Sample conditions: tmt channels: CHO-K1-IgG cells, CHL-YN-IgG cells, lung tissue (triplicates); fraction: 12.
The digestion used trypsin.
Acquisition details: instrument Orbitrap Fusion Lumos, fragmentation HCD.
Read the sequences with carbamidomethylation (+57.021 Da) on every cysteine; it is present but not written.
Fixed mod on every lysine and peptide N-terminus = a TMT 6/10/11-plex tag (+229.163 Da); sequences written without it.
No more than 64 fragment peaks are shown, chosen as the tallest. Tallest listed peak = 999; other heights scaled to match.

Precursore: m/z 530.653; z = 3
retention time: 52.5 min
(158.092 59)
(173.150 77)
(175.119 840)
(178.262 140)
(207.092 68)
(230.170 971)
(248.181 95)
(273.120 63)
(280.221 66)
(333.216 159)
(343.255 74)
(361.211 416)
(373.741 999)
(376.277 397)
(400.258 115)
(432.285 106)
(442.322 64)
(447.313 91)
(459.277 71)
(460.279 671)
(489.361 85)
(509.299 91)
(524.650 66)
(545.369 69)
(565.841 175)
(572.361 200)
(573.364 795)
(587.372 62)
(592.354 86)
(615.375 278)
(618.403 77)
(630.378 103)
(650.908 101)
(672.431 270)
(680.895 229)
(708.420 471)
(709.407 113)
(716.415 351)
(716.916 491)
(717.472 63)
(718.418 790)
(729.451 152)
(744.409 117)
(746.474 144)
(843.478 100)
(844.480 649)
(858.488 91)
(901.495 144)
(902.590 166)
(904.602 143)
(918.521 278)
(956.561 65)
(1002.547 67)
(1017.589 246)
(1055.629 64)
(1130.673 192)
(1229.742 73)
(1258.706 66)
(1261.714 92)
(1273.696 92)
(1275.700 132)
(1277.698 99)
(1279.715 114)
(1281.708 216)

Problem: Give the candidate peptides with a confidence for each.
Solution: MVLVGDVKDR
Confidence: 0.99

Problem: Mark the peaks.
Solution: {"158.092": "y1-NH3+", "175.119": "y1+", "230.170": "cleaved tag", "273.120": "y2-NH3+", "333.216": "a1+", "361.211": "b1+", "373.741": "y4++", "432.285": "a2+", "460.279": "b2+", "509.299": "y7++", "524.650": "precursor-H2O+++", "545.369": "a3+", "565.841": "y8++", "572.361": "internal DVK", "573.364": "b3+", "615.375": "y9++", "630.378": "y3-NH3+", "650.908": "b8++", "672.431": "b4+", "708.420": "b9++", "729.451": "b5+", "746.474": "y4+", "844.480": "b6+", "901.495": "y6-NH3+", "918.521": "y6+", "1017.589": "y7+", "1130.673": "y8+", "1229.742": "y9+"}